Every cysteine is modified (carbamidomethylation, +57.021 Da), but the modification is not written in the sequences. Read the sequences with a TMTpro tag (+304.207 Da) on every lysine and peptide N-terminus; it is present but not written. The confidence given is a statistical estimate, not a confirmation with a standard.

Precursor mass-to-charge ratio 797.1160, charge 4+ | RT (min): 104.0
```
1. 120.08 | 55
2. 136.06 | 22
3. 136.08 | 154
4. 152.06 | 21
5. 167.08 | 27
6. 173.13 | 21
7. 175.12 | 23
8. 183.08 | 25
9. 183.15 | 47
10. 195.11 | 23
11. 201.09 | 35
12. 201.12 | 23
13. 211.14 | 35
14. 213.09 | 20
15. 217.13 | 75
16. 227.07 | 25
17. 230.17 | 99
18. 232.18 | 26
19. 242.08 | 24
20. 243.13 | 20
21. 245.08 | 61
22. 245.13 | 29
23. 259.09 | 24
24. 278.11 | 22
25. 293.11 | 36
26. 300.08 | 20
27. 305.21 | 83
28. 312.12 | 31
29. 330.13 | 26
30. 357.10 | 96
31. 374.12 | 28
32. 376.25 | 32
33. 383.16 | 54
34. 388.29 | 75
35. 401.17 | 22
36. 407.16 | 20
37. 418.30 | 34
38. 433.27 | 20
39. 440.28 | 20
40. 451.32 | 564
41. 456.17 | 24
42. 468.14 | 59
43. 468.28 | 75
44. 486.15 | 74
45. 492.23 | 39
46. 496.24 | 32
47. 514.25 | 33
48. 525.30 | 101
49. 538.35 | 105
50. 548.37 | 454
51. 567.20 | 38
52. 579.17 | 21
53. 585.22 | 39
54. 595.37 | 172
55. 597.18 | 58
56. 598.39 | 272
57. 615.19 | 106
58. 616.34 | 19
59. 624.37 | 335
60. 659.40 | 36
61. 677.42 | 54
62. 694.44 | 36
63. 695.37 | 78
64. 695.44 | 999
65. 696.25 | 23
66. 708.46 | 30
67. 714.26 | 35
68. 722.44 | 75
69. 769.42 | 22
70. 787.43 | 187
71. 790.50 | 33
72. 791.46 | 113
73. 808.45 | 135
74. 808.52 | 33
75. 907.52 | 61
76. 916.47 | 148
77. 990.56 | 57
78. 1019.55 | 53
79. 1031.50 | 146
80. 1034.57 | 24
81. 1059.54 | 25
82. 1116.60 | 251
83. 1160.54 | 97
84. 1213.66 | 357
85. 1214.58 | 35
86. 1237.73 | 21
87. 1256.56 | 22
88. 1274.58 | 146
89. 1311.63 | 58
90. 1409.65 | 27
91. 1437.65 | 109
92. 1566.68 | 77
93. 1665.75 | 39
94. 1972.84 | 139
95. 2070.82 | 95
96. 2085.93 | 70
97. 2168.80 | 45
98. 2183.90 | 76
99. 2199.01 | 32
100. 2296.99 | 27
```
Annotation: y1 +K (451.32), y2 +F (598.39), y3 +P (695.44), y4 +I (808.52), b1 +Y (468.28), b2 +G (525.30), b3 +V (624.37), b4 +Y (787.43), b5 +E (916.47), b6 +D (1031.50), b7 +E (1160.54), b8 +N (1274.58), b9 +Y (1437.65), b10 +E (1566.68), b11 +V (1665.75), b4-H2O (769.42), b8-H2O (1256.56), a1 (440.28), a9 (1409.65), int(IP-CO) (183.15), int(IP) (211.14), int(PF-CO) (217.13), int(ED-H2O) (227.07), int(EI) (243.13), int(ED) (245.08), int(PF) (245.13), int(EE) (259.09), int(NY) (278.11), int(YE) (293.11), int(EDE) (374.12), int(ENY) (407.16), immonium F (120.08), immonium Y (136.08), tag ion (305.21)
Top candidate: YGVYEDENYEVGS[Phospho]DDEEIPFK
Match confidence: 99%
Modifications: phosphorylation on S13
Chemical formula: C127[13C]14H204N25[15N]4O52P
From protein: Ring finger protein 113A1 (Rnf113a1, Q8R3P8)
Taxon: Mus musculus
Residues whose order the peaks leave open: G12-E17

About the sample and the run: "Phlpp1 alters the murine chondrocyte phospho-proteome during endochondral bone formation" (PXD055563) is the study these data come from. The sample under study is from Mus musculus. Digestion enzyme: trypsin. The instrument was Orbitrap Fusion Lumos.